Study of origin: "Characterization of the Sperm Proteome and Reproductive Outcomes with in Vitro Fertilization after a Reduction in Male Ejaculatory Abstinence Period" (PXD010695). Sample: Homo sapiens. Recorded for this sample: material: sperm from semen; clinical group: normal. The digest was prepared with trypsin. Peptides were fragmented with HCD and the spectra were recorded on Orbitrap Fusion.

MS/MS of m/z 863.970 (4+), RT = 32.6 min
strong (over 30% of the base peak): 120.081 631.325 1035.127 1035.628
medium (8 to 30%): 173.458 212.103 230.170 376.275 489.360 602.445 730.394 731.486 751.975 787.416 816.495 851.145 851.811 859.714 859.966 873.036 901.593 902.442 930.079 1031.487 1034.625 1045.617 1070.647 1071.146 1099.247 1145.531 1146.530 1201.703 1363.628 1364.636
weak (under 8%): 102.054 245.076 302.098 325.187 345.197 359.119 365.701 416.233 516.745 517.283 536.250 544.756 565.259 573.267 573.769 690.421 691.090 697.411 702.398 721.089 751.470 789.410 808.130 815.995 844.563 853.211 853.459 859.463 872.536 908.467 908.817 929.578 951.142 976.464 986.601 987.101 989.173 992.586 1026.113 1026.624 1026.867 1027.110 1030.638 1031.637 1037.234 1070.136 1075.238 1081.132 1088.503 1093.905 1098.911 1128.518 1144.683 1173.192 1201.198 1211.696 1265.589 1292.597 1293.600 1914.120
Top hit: unidentified